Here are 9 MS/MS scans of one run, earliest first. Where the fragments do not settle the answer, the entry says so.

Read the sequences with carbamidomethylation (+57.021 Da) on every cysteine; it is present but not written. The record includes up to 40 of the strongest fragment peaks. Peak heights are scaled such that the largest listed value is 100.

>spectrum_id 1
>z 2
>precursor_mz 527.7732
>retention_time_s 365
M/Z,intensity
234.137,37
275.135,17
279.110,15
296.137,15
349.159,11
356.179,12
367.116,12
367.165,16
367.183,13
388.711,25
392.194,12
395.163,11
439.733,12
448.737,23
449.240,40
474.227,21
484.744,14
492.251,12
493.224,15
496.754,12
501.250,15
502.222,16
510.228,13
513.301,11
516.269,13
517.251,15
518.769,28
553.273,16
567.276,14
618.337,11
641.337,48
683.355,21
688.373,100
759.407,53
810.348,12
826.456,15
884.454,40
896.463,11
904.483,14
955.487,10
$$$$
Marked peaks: 296.137: b3; 349.159: b4-18; 439.733: y8-18^2+; 448.737: y8^2+; 492.251: y9^2+; 518.769: parent-18^2+; 688.373: y6; 759.407: y7; 896.463: y8
Candidate: ASHAAQVQSR
Est. probability: 90%

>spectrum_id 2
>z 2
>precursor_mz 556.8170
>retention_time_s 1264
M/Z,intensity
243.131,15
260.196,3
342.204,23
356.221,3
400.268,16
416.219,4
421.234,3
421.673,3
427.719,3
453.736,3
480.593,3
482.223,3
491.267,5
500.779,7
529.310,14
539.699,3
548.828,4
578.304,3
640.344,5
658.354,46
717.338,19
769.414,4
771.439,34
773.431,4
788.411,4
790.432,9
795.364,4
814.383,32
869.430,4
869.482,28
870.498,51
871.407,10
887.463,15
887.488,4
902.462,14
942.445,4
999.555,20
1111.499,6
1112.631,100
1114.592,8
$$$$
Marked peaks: 243.131: b2; 342.204: b3; 400.268: y3; 491.267: y8-18^2+; 529.310: y4; 640.344: y5-18; 658.354: y5; 771.439: y6; 870.498: y7; 999.555: y8; 1112.631: parent
Candidate: IEVLEEPKR
Est. probability: 99%

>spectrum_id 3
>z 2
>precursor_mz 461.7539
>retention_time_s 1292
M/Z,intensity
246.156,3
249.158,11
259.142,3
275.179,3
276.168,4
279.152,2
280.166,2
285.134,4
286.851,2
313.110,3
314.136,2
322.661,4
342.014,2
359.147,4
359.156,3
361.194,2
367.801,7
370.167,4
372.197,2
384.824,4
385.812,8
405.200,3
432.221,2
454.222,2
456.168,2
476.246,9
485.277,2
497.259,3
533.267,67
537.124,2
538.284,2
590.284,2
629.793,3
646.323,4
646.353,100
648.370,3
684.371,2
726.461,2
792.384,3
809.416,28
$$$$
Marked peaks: 249.158: a2; 259.142: b2-18; 276.168: y2; 359.156: int. GAET; 476.246: y4; 533.267: y5; 646.353: y6; 792.384: y7-17; 809.416: y7
Candidate: IYIGAETR
Est. probability: 99%

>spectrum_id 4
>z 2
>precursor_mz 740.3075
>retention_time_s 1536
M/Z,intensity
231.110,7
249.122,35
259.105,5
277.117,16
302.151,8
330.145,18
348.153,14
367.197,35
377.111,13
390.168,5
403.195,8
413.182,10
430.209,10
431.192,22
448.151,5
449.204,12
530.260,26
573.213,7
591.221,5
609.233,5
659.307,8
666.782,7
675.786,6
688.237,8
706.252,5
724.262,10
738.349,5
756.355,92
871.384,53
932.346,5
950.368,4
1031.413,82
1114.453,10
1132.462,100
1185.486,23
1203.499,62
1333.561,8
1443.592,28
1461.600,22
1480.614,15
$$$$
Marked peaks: 249.122: a2; 259.105: b2-18; 277.117: b2; 330.145: b3-18; 348.153: b3; 367.197: y3; 377.111: int. TCD; 390.168: int. PEY; 431.192: b4-18; 448.151: int. ATCD; 449.204: b4; 530.260: y4; 591.221: b5-18; 609.233: b5; 659.307: y5; 666.782: y11-18^2+; 675.786: y11^2+; 706.252: b6-18; 724.262: b6; 738.349: y6-18; 756.355: y6; 871.384: y7; 932.346: b8-18; 1031.413: y8; 1114.453: y9-18; 1132.462: y9; 1185.486: y10-18; 1203.499: y10
Candidate: EFATCDPEYYGK
Est. probability: 99%

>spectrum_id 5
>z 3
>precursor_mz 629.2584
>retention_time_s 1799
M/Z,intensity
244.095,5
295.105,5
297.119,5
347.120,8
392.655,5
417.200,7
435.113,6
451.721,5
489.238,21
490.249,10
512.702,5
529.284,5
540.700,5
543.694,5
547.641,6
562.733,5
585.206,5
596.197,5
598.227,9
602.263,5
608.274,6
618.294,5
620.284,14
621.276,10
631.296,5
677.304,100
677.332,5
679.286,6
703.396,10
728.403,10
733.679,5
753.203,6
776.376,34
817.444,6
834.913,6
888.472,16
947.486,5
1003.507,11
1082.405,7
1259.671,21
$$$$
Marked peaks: 244.095: b3; 435.113: int. CCGG; 489.238: y4; 602.263: y5-18; 620.284: y5; 677.304: y6; 776.376: y7; 1003.507: y10
Candidate: DAGMSTCCGGIVGMGEQR
Est. probability: 90%

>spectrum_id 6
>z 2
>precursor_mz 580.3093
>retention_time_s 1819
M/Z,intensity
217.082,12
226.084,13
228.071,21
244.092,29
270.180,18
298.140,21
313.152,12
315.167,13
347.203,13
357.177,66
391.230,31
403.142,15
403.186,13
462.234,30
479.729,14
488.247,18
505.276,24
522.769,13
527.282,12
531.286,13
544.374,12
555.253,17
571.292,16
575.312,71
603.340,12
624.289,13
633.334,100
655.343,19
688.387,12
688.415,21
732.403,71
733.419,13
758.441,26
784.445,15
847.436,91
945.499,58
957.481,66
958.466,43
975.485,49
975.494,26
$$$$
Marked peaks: 244.092: int. QD; 357.177: int. IQD; 391.230: y3; 479.729: y9-17^2+; 488.247: y9^2+; 505.276: y4; 527.282: b5; 633.334: y6; 655.343: b7; 732.403: y7; 847.436: y8; 957.481: y9-18; 958.466: y9-17; 975.485: y9
Candidate: AIQDVGANPFK
Est. probability: 99%

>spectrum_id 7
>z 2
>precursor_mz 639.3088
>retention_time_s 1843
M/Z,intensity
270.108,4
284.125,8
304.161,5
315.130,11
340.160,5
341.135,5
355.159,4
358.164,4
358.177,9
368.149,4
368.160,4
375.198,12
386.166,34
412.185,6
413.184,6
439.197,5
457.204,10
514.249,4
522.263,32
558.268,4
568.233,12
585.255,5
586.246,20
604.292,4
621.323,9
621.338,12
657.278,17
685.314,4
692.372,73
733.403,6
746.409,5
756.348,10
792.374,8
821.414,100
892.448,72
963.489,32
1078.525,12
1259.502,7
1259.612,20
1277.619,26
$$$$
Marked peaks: 304.161: y2; 315.130: b4; 368.160: b5-18; 375.198: y3; 386.166: b5; 439.197: b6-18; 457.204: b6; 522.263: y4; 568.233: b7-18; 586.246: b7; 621.338: y5; 657.278: b8; 692.372: y6; 756.348: b9; 821.414: y7; 892.448: y8; 963.489: y9; 1078.525: y10; 1277.619: parent
Candidate: AGADAAEAVFAER
Est. probability: 99%

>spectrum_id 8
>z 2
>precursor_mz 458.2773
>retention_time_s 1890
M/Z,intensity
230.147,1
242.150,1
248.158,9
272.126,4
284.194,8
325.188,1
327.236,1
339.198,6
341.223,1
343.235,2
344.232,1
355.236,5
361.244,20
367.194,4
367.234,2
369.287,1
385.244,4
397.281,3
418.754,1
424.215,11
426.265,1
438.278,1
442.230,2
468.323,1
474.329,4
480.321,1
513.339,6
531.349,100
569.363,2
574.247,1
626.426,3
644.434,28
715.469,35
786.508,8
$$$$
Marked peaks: 230.147: y2-18; 242.150: int. AIG; 248.158: y2; 272.126: b3; 284.194: int. IGI; 343.235: y3-18; 355.236: int. AIGI; 361.244: y3; 367.194: b4-18; 385.244: y8-17^2+; 397.281: int. IGIL; 424.215: b5-18; 442.230: b5; 474.329: y4; 513.339: y5-18; 531.349: y5; 626.426: y6-18; 644.434: y6; 715.469: y7; 786.508: y8
Candidate: EAAIGILTK
Est. probability: 99%

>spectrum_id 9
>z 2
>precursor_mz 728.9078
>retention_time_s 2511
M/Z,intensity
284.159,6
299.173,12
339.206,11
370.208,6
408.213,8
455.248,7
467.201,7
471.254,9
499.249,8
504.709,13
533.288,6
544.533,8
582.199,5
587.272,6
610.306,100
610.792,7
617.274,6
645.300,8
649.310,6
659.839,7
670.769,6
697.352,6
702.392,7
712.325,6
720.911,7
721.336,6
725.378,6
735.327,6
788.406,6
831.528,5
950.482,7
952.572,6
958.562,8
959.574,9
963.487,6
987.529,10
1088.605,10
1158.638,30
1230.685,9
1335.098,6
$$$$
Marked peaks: 299.173: b3; 370.208: b4; 471.254: a5; 499.249: b5; 958.562: y9; 959.574: y9 isotope; 1158.638: y11
Candidate: NLAAEQTLTALGVR
Est. probability: 60%

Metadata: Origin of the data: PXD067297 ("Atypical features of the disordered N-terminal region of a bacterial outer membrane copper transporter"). Source organism: Caulobacter vibrioides NA1000. Sample details: strain: NA1000; medium: PYE. Protein cleavage by trypsin. The instrument was timsTOF Pro.